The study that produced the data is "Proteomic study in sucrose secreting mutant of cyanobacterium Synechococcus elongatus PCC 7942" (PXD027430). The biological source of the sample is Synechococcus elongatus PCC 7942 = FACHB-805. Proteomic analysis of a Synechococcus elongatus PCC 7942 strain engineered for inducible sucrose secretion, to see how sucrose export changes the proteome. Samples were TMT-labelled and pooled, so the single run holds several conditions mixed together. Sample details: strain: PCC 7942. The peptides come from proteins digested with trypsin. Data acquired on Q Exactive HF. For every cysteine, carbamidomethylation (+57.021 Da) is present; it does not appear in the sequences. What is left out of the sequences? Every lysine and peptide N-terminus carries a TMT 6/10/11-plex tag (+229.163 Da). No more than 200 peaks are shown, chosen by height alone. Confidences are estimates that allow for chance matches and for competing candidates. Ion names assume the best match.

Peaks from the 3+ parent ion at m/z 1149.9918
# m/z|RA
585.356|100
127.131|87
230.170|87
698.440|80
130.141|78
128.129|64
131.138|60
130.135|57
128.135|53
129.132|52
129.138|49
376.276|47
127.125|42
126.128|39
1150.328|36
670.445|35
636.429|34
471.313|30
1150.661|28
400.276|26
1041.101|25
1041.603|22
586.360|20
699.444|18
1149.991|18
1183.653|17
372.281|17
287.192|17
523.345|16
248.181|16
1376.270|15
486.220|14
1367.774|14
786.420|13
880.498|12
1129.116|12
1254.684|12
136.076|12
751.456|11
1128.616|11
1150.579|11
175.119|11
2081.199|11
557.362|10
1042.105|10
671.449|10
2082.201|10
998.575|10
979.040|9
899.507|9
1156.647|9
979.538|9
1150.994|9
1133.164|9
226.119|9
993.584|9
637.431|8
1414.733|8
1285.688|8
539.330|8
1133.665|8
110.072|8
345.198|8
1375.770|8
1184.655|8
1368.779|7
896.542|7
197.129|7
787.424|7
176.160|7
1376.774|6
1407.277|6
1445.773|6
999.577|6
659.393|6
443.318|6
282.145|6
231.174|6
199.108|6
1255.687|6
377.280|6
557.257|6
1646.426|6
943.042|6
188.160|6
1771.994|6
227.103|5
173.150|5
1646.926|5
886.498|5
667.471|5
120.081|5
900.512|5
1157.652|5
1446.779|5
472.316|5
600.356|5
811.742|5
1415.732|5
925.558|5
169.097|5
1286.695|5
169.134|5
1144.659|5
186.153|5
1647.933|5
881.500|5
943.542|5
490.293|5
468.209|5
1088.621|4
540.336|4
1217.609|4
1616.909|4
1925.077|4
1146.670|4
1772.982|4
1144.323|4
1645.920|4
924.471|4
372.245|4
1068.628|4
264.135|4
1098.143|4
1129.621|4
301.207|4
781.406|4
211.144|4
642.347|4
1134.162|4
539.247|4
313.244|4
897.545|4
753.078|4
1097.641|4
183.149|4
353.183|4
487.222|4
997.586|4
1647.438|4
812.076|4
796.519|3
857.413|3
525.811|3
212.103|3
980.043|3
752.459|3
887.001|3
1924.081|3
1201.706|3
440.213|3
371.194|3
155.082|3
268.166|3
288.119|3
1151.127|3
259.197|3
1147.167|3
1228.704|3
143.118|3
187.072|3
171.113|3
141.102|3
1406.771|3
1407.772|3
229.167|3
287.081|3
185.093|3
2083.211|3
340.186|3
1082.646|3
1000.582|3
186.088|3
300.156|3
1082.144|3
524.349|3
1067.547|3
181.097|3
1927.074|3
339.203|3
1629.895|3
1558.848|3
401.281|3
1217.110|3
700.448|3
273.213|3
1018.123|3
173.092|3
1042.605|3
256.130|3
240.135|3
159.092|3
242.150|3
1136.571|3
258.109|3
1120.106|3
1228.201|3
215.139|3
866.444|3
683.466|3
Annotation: [(376.28, "y1 +K"), (523.35, "y2 +F"), (636.43, "y3 +L"), (751.46, "y4 +D"), (880.50, "y5 +E"), (993.58, "y6 +I"), (1156.65, "y7 +Y"), (1285.69, "y8 +E"), (1414.73, "y9 +E"), (1771.99, "y10 +K"), (886.50, "y10^2+"), (943.04, "y11^2+ +L"), (2081.20, "y13 +PV"), (1041.10, "y13^2+"), (1097.64, "y14^2+ +L"), (1133.16, "y15^2+ +A"), (1375.77, "y20^2+"), (287.19, "b1 +G"), (400.28, "b2 +L"), (471.31, "b3 +A"), (585.36, "b4 +N"), (698.44, "b5 +L"), (896.54, "b7 +PT"), (997.59, "b8 +T"), (1068.63, "b9 +A"), (1183.65, "b10 +D"), (1254.68, "b11 +A"), (1367.77, "b12 +L"), (1082.14, "b17^2+"), (1146.67, "b18^2+ +E"), (1228.20, "b19^2+ +Y"), (1406.77, "b22^2+ +IED"), (259.20, "a1"), (372.28, "a2"), (443.32, "a3"), (557.36, "a4"), (670.45, "a5"), (1144.32, "precursor-17^3+"), (1149.99, "precursor^3+"), (155.08, "TA-18 internal"), (169.13, "PV-28 internal"), (171.11, "PT-28 internal"), (173.09, "TA internal"), (181.10, "PT-18 internal"), (183.15, "LP-28 internal"), (186.09, "AN internal"), (187.07, "AD internal"), (197.13, "PV internal"), (199.11, "PT internal"), (211.14, "LP internal"), (258.11, "ADA internal"), (282.15, "PTT-18 internal"), (288.12, "TAD internal"), (300.16, "PTT internal"), (371.19, "PTTA internal"), (486.22, "PTTAD internal"), (557.26, "PTTADA internal"), (667.47, "PVLK internal"), (796.52, "PVLKE internal"), (925.56, "PVLKEE internal"), (120.08, "imm F"), (136.08, "imm Y"), (230.17, "whole tag"), (126.13, "tag reporter"), (127.13, "tag reporter"), (127.13, "tag reporter"), (128.13, "tag reporter"), (128.14, "tag reporter"), (129.13, "tag reporter"), (129.14, "tag reporter"), (130.14, "tag reporter"), (130.14, "tag reporter"), (131.14, "tag reporter"), (231.17, "whole tag iso1"), (377.28, "y1 iso1"), (401.28, "b2 iso1"), (472.32, "b3 iso1"), (487.22, "PTTAD internal iso1"), (524.35, "y2 iso1"), (586.36, "b4 iso1"), (637.43, "y3 iso1"), (671.45, "a5 iso1"), (699.44, "b5 iso1"), (700.45, "b5 iso2"), (752.46, "y4 iso1"), (881.50, "y5 iso1"), (887.00, "y10^2+ iso1"), (897.55, "b7 iso1"), (943.54, "y11^2+ iso1"), (1041.60, "y13^2+ iso1"), (1042.11, "y13^2+ iso2"), (1042.61, "y13^2+ iso3"), (1082.65, "b17^2+ iso1"), (1098.14, "y14^2+ iso1"), (1133.67, "y15^2+ iso1"), (1134.16, "y15^2+ iso2"), (1144.66, "precursor-17^3+ iso1"), (1147.17, "b18^2+ iso1"), (1150.33, "precursor^3+ iso1"), (1150.66, "precursor^3+ iso2"), (1150.99, "precursor^3+ iso3"), (1157.65, "y7 iso1"), (1184.66, "b10 iso1"), (1228.70, "b19^2+ iso1"), (1255.69, "b11 iso1"), (1286.70, "y8 iso1"), (1368.78, "b12 iso1"), (1376.27, "y20^2+ iso1"), (1376.77, "y20^2+ iso2"), (1407.28, "b22^2+ iso1"), (1407.77, "b22^2+ iso2"), (1415.73, "y9 iso1"), (2082.20, "y13 iso1"), (2083.21, "y13 iso2")]
Ranked matches:
#1 GLANLPTTADALPVLKEEYIEDLFK [99%]
Modifications: only the fixed ones
Chemical formula: C151[13C]12H262N31[15N]3O46
Precursor error: +0.4 ppm
Matched intensity: 80%
Cleavages seen: 22 of 24
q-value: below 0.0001
Observed mass: 3446.954 Da
Residues whose order the peaks leave open: P6-T7, P13-V14